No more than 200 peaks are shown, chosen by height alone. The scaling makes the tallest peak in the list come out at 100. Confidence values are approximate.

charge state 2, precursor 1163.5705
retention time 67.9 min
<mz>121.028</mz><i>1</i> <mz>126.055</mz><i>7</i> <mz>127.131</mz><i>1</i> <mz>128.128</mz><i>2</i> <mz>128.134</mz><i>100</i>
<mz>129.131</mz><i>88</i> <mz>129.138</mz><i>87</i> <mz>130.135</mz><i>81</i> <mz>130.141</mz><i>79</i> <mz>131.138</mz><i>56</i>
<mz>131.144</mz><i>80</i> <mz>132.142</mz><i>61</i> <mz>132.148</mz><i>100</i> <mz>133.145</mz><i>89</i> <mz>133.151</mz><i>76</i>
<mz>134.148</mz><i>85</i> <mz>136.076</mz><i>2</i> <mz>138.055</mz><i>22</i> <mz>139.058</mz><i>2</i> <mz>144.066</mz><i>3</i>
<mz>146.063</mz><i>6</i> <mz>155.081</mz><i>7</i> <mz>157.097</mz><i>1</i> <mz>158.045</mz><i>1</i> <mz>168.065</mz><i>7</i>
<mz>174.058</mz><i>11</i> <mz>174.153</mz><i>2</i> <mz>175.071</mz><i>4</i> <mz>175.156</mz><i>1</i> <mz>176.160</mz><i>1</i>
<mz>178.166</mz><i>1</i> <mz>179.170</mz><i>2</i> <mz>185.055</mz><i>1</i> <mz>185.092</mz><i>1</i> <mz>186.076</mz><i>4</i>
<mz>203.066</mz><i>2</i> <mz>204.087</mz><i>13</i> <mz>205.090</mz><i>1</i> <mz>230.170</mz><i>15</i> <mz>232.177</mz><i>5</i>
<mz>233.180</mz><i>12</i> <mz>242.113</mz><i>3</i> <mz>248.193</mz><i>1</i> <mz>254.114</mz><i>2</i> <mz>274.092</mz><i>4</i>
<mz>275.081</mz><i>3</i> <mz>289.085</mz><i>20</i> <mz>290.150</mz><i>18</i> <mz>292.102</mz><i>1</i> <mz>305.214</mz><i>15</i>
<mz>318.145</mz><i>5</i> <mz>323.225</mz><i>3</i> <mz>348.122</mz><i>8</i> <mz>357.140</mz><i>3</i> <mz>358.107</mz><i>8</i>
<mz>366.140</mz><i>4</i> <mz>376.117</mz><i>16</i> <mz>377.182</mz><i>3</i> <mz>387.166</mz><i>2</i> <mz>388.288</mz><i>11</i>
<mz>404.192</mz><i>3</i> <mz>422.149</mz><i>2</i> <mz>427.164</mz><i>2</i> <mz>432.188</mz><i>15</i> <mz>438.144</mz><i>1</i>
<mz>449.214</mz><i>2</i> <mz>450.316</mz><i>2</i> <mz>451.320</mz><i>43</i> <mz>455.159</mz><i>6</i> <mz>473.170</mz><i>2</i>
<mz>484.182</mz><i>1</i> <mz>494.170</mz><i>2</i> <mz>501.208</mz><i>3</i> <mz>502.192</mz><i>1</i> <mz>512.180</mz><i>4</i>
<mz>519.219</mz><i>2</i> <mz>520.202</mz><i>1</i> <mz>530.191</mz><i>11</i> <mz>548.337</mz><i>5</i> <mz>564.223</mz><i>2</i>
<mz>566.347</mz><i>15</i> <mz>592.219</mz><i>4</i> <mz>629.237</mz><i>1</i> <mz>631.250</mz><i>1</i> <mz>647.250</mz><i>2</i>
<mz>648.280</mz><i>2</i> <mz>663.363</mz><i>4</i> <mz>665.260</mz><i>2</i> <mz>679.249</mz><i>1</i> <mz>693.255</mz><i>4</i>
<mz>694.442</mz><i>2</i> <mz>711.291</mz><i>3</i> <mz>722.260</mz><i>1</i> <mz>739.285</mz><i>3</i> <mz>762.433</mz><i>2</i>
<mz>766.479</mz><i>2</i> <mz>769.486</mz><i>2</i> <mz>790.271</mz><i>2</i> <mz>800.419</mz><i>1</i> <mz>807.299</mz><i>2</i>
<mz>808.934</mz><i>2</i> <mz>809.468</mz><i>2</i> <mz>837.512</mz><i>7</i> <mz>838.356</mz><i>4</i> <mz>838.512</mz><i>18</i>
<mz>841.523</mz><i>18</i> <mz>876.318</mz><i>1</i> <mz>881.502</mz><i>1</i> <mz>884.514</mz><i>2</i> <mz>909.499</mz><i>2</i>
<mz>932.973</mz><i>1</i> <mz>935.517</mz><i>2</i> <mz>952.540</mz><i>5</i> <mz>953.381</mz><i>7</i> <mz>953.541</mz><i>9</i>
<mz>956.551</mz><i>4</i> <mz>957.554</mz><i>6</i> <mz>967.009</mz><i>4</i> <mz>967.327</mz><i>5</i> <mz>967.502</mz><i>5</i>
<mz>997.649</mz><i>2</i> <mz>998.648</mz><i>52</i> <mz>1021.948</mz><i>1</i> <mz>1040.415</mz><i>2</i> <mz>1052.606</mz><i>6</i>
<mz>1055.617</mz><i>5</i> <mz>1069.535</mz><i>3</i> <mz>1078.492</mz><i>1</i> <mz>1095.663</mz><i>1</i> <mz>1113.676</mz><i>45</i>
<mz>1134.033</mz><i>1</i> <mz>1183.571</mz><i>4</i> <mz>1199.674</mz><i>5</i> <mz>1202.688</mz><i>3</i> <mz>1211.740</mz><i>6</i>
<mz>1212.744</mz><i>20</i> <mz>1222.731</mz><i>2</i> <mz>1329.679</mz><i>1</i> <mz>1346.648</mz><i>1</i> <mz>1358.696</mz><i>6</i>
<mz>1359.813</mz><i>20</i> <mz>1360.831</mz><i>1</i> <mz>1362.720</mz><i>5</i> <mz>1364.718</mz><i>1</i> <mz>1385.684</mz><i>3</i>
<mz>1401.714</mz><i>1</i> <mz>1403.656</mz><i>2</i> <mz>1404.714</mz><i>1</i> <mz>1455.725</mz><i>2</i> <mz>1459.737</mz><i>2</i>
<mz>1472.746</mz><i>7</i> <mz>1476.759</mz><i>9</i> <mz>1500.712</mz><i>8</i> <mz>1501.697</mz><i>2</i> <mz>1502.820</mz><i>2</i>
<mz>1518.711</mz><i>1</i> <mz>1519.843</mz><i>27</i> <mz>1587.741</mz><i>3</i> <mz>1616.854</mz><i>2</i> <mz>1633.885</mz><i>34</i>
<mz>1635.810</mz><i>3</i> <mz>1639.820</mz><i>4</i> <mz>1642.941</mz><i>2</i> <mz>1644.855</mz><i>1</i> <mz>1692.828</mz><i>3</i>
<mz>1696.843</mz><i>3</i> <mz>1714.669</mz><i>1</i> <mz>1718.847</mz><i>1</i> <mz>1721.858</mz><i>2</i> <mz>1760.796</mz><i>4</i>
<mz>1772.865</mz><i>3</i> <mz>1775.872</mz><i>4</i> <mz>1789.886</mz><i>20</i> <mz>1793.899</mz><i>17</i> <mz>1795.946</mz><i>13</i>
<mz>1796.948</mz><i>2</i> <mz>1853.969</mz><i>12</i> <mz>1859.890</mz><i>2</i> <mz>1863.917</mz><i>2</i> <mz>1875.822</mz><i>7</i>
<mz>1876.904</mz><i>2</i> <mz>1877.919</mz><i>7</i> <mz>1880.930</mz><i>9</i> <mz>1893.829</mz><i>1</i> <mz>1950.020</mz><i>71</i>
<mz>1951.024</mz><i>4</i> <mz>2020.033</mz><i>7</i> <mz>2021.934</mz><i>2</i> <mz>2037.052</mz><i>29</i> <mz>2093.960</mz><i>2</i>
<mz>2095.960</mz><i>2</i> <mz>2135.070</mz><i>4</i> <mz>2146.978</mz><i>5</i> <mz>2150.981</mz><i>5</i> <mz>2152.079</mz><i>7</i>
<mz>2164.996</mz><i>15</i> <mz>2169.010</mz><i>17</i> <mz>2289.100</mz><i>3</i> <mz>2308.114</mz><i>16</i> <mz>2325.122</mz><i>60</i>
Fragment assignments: 451.320 [y1 +K[+304.2071]], 566.347 [y2 +D], 998.648 [y3 +K[+304.2071]], 1113.676 [y4 +D], 1212.744 [y5 +V], 1359.813 [y6 +F], 1519.843 [y7 +C[+57.0215]], 1633.885 [y8 +N], 1853.969 [y10 +GY], 174.058 [b1 +[+42.0106]-M], 289.085 [b2 +D], 376.117 [b3 +S], 473.170 [b4 +P], 530.191 [b5 +G], 693.255 [b6 +Y], 807.299 [b7 +N], 967.327 [b8 +C[+57.0215]], 1760.796 [b12], 1875.822 [b13 +D], 548.337 [y2-H2O], 1095.663 [y4-H2O], 1502.820 [y7-NH3], 1616.854 [y8-NH3], 808.934 [y8-NH3^2], 967.009 [y11-H2O^2], 967.502 [y11-NH3^2], 2020.033 [y12-H2O], 2135.070 [y13-H2O], 358.107 [b3-H2O], 455.159 [b4-H2O], 512.180 [b5-H2O], 790.271 [b7-NH3], 146.063 [a1], 348.122 [a3], 502.192 [a5], 665.260 [a6], 242.113 [internal-SPG], 318.145 [internal-PGY], 357.140 [internal-DSPG], 422.149 [internal-NC[+57.0215]F], 432.188 [internal-PGYN], 438.144 [internal-YNC[+57.0215]], 592.219 [internal-PGYNC[+57.0215]], 663.363 [internal-DK[+304.2071]D], 739.285 [internal-PGYNC[+57.0215]F], 762.433 [internal-VDK[+304.2071]D], 136.076 [imm. Y], 305.214 [cleaved tag], 127.131 [tag reporter], 128.128 [tag reporter], 128.134 [tag reporter], 129.131 [tag reporter], 129.138 [tag reporter], 130.135 [tag reporter], 130.141 [tag reporter], 131.138 [tag reporter], 131.144 [tag reporter], 132.142 [tag reporter], 132.148 [tag reporter], 133.145 [tag reporter], 133.151 [tag reporter], 134.148 [tag reporter]
Peptide call: [+42.0106]-MDSPGYNC[+57.0215]FVDK[+304.2071]DK[+304.2071]
Estimated confidence: firm
Mods: acetylation on the N-terminus, carbamidomethylation on C8, a TMTpro tag on K12 and a TMTpro tag on K14
Elemental formula: C89[13C]14H158N20[15N]4O32S2
Monoisotopic mass: 2325.1267 Da
Error: -0.1 ppm
Intensity explained: 67%
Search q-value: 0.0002
Source protein: TBC1 domain family member 24 (Tbc1d24, A0A0G2K5B0)
Species: Rattus norvegicus
Measured neutral mass: 2325.126 Da

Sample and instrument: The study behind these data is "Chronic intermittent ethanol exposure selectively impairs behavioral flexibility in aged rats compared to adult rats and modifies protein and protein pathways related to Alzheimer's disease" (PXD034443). This one is from Rattus norvegicus. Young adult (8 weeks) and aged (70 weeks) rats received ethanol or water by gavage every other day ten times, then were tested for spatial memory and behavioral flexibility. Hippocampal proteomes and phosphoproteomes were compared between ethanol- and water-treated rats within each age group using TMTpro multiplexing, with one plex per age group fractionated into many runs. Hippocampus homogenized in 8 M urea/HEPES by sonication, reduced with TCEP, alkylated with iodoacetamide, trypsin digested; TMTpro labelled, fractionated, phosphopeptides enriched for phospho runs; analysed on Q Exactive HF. Sample details: material: hippocampus; time: aged (70 weeks old at start); tmt mix: ethanol gavage and water gavage rats; fraction: 21. Peptides were generated by digestion with trypsin. These spectra were measured on Q Exactive HF.